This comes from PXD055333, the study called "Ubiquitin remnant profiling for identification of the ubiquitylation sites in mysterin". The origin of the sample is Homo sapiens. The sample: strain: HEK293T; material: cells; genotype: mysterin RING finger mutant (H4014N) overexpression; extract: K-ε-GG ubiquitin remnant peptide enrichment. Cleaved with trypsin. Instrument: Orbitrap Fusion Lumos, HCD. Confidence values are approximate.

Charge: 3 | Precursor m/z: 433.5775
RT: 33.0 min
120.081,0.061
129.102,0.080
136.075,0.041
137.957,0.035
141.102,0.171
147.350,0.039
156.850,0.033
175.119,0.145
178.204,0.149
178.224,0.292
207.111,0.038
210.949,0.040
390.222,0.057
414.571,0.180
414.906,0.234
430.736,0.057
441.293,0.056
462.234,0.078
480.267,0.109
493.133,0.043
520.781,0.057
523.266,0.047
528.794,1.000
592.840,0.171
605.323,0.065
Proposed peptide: K[GG]PVRLESAER, probability 0.99
Mods: a diglycine remnant of ubiquitin on K1 | Chemical formula: C54H95N19O18 | Monoisotopic mass: 1297.7102 Da | Precursor mass error: +0.3 ppm | Intensity explained: 42% | Backbone bonds with an ion: 5 of 9 | Source protein: eEF1A lysine and N-terminal methyltransferase (METTL13, Q8N6R0) | Position in protein: 232-241 | Protein's organism: Homo sapiens
Peak identities: 175.119 = y1, 430.736 = y7++, 462.234 = y4, 480.267 = y8++, 528.794 = y9++